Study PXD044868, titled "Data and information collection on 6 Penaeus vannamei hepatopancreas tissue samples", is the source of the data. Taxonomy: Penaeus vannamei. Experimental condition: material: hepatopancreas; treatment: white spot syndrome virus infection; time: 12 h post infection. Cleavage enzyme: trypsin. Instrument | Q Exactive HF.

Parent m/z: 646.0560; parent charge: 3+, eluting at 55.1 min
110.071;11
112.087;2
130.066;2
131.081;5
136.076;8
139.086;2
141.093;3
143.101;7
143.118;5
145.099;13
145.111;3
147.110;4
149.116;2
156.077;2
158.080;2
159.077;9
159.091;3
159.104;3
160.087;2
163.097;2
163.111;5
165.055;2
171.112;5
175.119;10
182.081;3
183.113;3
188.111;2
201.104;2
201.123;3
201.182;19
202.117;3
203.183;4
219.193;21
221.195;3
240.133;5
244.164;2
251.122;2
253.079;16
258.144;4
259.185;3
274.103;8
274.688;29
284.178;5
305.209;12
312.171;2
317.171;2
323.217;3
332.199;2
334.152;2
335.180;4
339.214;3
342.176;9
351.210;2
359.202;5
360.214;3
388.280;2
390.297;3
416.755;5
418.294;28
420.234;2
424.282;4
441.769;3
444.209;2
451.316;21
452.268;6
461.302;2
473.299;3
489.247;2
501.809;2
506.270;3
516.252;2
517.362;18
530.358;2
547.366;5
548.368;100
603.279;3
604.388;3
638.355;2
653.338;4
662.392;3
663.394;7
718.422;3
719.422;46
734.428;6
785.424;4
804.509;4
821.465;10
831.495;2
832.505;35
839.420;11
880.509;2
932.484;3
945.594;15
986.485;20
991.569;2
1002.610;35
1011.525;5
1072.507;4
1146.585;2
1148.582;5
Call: (itraq8)-LVSDLLGISADPK(itraq8) - 99%
Calculated monoisotopic mass: 1935.1502 Da | Precursor mass error: -2.1 ppm | Intensity explained: 57% | Bond coverage: 12 of 12 | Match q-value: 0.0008 | Neutral mass: 1935.146 Da | Order not fixed by the main ion series: none
Annotated peaks: 451.32 y1 +K(itraq8), 548.37 y2 +P, 274.69 y2++, 663.39 y3 +D, 332.20 y3++, 734.43 y4 +A, 821.47 y5 +S, 991.57 y7 +GI, 418.29 b1 +(itraq8)-L, 517.36 b2 +V, 604.39 b3 +S, 719.42 b4 +D, 832.51 b5 +L, 945.59 b6 +L, 1002.61 b7 +G, 530.36 y2-H2O, 359.20 y4-NH3++, 390.30 a1, 804.51 a5, 131.08 int SA-CO, 143.12 int LG-CO, 159.08 int SA, 171.11 int LG, 183.11 int IS-H2O, 201.12 int IS, 240.13 int GIS-H2O, 258.14 int GIS, 274.10 int SAD, 305.21 tag ion